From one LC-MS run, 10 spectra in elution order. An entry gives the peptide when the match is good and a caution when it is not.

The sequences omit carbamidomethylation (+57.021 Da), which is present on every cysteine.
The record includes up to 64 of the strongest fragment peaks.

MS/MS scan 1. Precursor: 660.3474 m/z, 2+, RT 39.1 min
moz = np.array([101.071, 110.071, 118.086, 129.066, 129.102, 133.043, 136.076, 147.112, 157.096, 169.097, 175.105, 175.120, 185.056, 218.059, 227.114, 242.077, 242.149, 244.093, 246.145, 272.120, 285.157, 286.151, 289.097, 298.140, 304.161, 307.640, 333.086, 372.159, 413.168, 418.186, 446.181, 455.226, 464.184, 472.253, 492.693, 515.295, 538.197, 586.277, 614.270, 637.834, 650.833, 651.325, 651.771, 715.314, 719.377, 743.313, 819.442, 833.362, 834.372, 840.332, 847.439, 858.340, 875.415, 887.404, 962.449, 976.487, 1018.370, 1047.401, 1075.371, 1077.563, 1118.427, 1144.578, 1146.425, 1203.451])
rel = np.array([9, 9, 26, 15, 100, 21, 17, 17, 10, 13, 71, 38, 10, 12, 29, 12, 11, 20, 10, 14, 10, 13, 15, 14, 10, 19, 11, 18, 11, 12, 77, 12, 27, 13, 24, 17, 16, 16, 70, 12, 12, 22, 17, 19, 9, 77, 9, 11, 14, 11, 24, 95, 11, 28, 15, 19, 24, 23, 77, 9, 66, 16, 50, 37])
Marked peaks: 101.07: immonium Q, 175.12: y1, 227.11: b2-NH3, 286.15: y2-H2O, 304.16: y2, 455.23: y4-NH3, 472.25: y4, 650.83: p-H2O++, 651.33: p-NH3++, 719.38: b6, 847.44: b7, 976.49: y8, 1144.58: b10
Proposed peptides:
1) SRVTFQQPAER as its M+1 isotope	80%
Neutral mass: 1318.680 Da (M+1 peak)

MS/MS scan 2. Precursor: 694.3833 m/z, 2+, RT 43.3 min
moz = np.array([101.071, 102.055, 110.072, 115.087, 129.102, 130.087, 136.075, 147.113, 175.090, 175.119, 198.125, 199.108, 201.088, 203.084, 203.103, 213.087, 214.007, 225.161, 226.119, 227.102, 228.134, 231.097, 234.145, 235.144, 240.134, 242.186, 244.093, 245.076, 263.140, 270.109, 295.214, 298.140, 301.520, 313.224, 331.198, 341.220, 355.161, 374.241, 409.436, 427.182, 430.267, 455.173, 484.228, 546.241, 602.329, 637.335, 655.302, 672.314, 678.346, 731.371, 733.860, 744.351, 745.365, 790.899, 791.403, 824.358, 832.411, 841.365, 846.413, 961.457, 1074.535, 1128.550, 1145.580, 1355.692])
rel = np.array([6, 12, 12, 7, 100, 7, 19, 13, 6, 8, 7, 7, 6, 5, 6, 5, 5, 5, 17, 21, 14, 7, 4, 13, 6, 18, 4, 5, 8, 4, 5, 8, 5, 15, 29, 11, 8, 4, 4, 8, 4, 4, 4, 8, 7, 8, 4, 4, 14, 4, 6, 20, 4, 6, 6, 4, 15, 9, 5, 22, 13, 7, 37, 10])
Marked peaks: 102.06: immonium E, 129.10: y1-H2O, 130.09: y1-NH3, 147.11: y1, 225.16: b2-NH3, 242.19: b2, 295.21: b3-H2O, 313.22: b3, 374.24: y3, 602.33: y5, 637.34: y11++, 731.37: y6, 832.41: y7, 961.46: y8, 1074.54: y9, 1128.55: y10-NH3, 1145.58: y10
Proposed peptides:
1) LKALETENNNLK as its M+1 isotope	99%
Modified residues: none
Matched intensity: 43%
Backbone bonds with an ion: 9 of 11
Neutral mass: 1386.752 Da (M+1 peak)
Residues the ladder does not order: N10-L11

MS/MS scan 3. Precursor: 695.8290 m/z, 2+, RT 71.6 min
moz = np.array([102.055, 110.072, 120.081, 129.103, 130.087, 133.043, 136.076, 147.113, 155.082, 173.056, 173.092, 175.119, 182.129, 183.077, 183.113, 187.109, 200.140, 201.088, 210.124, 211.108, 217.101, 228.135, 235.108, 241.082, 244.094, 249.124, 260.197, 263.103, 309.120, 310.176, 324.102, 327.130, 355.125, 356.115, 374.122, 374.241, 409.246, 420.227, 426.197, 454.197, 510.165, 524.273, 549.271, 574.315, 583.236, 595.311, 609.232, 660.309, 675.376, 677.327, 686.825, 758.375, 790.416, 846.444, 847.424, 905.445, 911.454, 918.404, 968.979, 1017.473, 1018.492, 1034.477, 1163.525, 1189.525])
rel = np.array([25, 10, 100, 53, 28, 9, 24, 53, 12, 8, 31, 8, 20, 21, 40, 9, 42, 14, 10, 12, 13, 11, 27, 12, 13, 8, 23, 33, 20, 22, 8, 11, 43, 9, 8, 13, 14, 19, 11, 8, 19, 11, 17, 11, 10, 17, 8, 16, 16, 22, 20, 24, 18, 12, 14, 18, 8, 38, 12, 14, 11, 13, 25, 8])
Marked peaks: -
Proposed peptides: unidentified
Neutral mass: 1389.643 Da

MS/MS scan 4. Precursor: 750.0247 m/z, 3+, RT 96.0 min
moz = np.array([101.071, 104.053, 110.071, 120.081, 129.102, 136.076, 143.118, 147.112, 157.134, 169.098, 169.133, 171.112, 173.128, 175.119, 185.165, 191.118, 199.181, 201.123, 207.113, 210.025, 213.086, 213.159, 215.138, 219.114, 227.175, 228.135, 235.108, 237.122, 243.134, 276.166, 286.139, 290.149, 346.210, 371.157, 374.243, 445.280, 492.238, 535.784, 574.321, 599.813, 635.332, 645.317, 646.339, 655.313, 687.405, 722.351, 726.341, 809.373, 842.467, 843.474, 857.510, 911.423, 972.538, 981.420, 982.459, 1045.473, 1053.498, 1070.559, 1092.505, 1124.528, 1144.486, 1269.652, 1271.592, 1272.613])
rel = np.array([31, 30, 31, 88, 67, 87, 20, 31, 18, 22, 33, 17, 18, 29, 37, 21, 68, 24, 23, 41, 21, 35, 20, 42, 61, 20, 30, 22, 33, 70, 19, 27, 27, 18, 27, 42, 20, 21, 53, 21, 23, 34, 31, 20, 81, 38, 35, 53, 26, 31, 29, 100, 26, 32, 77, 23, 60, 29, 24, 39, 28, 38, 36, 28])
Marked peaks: 101.07: a2, 104.05: immonium M, 110.07: immonium H, 129.10: y1-H2O, 136.08: immonium Y, 147.11: y1, 201.12: y2-NH3, 286.14: internal DGI, 346.21: y3, 445.28: y4, 574.32: y5, 687.41: y6, 857.51: y8, 972.54: y9, 981.42: b9, 1144.49: b10
Proposed peptides:
1) GATELQHEDYMDGIIEVQAK as its M+1 isotope	90%
Modified residues: none
Matched intensity: 28%
Backbone bonds with an ion: 9 of 19
Neutral mass: 2247.052 Da (M+1 peak)
Residues the ladder does not order: G1-D9, G13-I14, Q18-A19

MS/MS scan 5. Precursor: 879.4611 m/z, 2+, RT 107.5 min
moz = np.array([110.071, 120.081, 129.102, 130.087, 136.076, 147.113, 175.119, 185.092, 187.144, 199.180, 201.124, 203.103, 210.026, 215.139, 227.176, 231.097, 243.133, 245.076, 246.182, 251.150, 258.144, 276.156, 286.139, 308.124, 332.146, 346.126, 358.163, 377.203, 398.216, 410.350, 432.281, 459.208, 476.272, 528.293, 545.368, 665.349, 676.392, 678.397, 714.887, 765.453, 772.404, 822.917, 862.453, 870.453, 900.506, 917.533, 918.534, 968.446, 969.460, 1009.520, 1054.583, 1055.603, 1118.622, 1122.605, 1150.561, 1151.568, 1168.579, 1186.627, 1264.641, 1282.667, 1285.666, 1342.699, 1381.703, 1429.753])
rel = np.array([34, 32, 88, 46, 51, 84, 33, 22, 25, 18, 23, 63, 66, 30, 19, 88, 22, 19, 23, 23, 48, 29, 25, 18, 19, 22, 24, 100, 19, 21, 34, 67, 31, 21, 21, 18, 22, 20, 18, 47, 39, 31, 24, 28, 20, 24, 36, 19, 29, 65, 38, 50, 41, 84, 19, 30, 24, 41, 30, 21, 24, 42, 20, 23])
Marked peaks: 110.07: immonium H, 129.10: y1-H2O, 130.09: y1-NH3, 147.11: y1, 187.14: a2, 215.14: b2, 258.14: y2-H2O, 276.16: y2, 346.13: internal TDE, 358.16: internal DEL, 377.20: y3, 459.21: b4, 476.27: y4, 676.39: y6, 870.45: p-NH3++, 900.51: y8-NH3, 917.53: y8, 918.53: y8 isotope, 968.45: b8, 1054.58: y9, 1150.56: b10-H2O, 1151.57: b10-H2O isotope, 1168.58: b10, 1264.64: b11-NH3
Proposed peptides:
1) ITDELMHQLSLVTEK as its M+1 isotope	99%
Modified residues: none
Matched intensity: 41%
Backbone bonds with an ion: 11 of 14
Neutral mass: 1756.908 Da (M+1 peak)
Residues the ladder does not order: I1-T2, D3-E4, L5-M6

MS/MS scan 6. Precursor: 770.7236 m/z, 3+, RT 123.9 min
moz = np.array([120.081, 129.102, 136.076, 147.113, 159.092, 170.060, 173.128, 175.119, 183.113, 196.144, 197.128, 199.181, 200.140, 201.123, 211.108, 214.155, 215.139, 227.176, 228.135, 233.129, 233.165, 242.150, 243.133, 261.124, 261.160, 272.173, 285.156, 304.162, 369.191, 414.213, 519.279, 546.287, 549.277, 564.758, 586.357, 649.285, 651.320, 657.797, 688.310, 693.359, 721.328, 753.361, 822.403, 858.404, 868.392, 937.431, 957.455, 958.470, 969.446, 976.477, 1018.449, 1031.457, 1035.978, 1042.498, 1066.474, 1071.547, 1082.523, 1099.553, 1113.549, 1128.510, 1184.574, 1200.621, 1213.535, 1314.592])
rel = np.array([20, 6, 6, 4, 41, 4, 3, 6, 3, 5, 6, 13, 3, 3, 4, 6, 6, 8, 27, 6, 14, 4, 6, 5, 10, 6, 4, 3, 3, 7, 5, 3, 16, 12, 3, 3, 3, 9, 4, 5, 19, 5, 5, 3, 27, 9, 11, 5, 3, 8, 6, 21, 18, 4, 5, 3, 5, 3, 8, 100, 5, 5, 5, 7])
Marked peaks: 129.10: y1-H2O, 136.08: immonium Y, 147.11: y1, 199.18: a2, 227.18: b2, 519.28: y5, 546.29: y10-NH3++, 651.32: y17+++, 976.48: y17++
Proposed peptides:
1) LIMPCLDSDRIYVVDVGTDK as its M+1 isotope	60%
Neutral mass: 2309.149 Da (M+1 peak)

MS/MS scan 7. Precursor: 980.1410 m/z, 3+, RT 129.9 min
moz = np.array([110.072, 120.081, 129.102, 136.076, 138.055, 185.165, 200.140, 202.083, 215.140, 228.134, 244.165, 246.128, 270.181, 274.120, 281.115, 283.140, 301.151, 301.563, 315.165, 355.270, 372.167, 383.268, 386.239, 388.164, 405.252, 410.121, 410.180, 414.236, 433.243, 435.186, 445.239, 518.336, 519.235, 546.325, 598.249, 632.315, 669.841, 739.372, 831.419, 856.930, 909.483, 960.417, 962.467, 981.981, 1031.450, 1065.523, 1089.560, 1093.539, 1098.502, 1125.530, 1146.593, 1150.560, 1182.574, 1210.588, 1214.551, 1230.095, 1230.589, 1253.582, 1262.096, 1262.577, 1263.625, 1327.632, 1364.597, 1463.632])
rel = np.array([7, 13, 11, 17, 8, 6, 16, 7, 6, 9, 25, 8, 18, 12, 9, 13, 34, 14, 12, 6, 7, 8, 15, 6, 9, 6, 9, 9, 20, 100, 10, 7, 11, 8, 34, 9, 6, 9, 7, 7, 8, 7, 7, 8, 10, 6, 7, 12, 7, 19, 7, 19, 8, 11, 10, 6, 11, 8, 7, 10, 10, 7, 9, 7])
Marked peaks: 120.08: immonium F, 129.10: y1-H2O, 244.17: y2, 283.14: b3-H2O, 301.15: b3, 315.17: internal SNI, 386.24: a4, 388.16: internal NIC, 414.24: b4, 445.24: y4, 669.84: y12++, 739.37: y6, 856.93: y16++, 909.48: y8, 1093.54: y21-CH4SO++, 1125.53: y21++, 1146.59: y11-CH4SO, 1210.59: y11, 1230.10: y23-CH4SO++, 1230.59: y23-CH4SO++ isotope, 1253.58: y23-NH3++, 1262.10: y23++
Proposed peptides:
1) VSNICLGTMTFGTTDKGPM(+15.99)GLFFSNPK as its M+2 isotope	80%
2) VSNICLGTMTFGTTDKGP(+15.99)MGLFFSNPK as its M+2 isotope	10%
Neutral mass: 2937.401 Da (M+2 peak)

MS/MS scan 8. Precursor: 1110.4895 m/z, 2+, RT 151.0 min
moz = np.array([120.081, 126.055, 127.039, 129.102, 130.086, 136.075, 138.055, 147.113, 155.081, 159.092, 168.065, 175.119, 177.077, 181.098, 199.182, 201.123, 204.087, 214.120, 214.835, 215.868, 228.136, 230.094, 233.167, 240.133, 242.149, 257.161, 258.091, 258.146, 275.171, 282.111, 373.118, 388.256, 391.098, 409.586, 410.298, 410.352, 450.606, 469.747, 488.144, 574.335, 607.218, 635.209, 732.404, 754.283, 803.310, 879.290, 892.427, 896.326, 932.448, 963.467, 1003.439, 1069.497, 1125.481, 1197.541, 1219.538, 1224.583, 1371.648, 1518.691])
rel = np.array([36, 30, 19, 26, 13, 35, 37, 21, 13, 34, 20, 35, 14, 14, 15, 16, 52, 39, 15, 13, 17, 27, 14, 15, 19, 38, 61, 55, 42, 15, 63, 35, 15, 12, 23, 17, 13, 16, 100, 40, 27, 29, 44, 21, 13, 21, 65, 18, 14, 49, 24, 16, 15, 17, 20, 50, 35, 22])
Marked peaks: 120.08: immonium F, 129.10: y1-H2O, 130.09: y1-NH3, 147.11: y1, 159.09: immonium W, 214.12: b2, 257.16: y2-H2O, 258.15: y2-NH3, 275.17: y2, 373.12: internal PCD, 388.26: y3, 488.14: internal PCDD, 574.34: y4, 635.21: internal PCDDF, 732.40: y6, 892.43: y7, 963.47: y8, 1003.44: y16++, 1224.58: y10, 1371.65: y11
Proposed peptides:
1) VNPCDDFFNFACGTWIQK as its M+1 isotope	99%
Modified residues: only the fixed ones
Matched intensity: 51%
Backbone bonds with an ion: 10 of 17
Neutral mass: 2218.964 Da (M+1 peak)
Residues the ladder does not order: V1-N2, P3-F7, N9-F10, G13-T14

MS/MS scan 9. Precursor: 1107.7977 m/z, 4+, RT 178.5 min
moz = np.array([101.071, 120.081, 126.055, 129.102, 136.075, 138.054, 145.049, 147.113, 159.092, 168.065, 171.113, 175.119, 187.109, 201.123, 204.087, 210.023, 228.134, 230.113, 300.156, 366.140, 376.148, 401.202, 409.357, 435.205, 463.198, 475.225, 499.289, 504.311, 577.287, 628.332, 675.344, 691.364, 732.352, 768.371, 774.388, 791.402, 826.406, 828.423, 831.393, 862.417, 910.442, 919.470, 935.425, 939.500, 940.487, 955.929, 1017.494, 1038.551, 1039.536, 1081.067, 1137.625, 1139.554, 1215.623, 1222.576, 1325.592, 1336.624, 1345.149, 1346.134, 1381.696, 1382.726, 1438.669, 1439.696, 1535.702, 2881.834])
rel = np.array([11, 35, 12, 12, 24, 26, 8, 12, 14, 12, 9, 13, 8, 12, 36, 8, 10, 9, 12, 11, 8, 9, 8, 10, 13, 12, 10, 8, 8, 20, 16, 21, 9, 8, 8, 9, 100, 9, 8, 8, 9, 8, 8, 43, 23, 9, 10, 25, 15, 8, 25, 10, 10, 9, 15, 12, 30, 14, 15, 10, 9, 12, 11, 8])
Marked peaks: 101.07: immonium Q, 120.08: immonium F, 129.10: y1-H2O, 136.08: immonium Y, 147.11: y1, 201.12: b2, 300.16: internal IDA, 376.15: internal DYP, 499.29: b5, 768.37: b14++, 826.41: y7, 910.44: b9-NH3, 939.50: y8, 955.93: b17++, 1038.55: y9, 1137.63: y10, 1336.62: b24++, 1535.70: b14
Proposed peptides:
1) VTANLIDAESDKDYPDYVFTQTQGSVVSFVVVLPNTGFYK as its M+1 isotope	50%
2) VTANLIDAESDKDYPDYVFTQTQ(+0.98)GSVVSFVVVLPNTGFYK	20%
3) VTANLIDAESDKDYPDYVFTQ(+0.98)TQGSVVSFVVVLPNTGFYK	20%
Neutral mass: 4427.162 Da (M+1 peak)

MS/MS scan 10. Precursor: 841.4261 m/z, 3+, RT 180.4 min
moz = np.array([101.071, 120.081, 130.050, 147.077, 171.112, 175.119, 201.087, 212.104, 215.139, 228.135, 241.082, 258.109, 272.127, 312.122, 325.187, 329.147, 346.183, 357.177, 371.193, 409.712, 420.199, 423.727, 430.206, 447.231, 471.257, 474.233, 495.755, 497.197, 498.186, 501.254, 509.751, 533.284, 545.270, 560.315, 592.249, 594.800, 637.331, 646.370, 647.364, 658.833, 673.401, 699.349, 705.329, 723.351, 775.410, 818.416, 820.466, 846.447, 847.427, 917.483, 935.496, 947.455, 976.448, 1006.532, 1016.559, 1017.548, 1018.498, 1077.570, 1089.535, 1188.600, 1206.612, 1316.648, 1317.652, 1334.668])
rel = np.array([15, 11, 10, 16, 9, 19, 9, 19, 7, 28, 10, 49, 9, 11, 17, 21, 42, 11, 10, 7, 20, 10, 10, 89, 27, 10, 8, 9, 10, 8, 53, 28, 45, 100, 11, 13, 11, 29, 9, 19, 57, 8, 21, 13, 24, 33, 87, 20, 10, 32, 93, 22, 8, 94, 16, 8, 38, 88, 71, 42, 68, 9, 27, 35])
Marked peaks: -
Proposed peptides: no peptide assigned
Neutral mass: 2521.256 Da

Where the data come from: The sample was sourced from Dreissena rostriformis bugensis. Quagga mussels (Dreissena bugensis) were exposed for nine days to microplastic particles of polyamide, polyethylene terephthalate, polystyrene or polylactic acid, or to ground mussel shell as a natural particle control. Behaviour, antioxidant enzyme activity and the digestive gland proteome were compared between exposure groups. Conditions of this sample: material: digestive gland. Peptides were produced with trypsin as the protease. MS used: Q Exactive HF-X.